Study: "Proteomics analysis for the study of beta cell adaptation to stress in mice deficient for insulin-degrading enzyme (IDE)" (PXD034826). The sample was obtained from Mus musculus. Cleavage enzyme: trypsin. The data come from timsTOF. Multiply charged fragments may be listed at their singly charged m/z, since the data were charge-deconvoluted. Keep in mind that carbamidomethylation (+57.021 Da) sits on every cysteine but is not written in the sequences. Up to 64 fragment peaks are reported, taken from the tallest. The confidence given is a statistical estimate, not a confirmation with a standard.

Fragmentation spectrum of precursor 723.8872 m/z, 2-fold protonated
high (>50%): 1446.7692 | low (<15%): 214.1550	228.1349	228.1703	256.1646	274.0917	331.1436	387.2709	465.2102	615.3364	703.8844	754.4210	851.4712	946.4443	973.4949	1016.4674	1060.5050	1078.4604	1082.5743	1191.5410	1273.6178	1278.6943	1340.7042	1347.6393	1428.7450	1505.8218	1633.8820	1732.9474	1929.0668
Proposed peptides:
#1 AFVRPSGTEDIVR (60%)
Peaks accounted for:
- 387.2709: y3+
- 973.4949: y9+
- 1060.5050: b10+
- 1446.7692: prec+